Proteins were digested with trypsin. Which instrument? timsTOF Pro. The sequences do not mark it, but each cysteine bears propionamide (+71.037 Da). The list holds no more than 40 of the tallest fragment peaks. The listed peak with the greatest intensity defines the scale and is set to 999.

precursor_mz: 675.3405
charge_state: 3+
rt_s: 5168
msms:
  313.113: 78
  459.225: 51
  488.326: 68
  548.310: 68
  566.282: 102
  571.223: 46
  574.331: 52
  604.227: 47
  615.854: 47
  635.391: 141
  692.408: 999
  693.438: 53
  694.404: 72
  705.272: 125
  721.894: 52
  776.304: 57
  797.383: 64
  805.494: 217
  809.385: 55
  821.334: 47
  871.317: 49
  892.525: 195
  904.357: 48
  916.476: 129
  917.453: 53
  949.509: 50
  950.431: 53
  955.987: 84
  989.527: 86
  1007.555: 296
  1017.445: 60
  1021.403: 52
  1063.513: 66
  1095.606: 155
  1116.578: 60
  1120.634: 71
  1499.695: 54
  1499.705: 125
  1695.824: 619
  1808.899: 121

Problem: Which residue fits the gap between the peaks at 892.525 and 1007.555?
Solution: With a residue mass of 115.027, aspartate (D) matches the gap of 115.030.

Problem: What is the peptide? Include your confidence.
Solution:
- DSQSEGTAQLDSIGFSIIR [99%]

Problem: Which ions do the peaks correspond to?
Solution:
b3-H2O: 313.113
y4: 488.326
b6: 604.227
y11-H2O^2: 615.854
y5: 635.391
y6: 692.408
b7: 705.272
b8: 776.304
y7: 805.494
y8: 892.525
b9: 904.357
y9-H2O: 989.527
y9: 1007.555
b10: 1017.445
y10: 1120.634

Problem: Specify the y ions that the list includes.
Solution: y4, y5, y6, y7, y8, y9 and y10.

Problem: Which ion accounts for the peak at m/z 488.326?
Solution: The signal at m/z 488.326 is annotated y4: the last 4 residues (SIIR), charge 1+.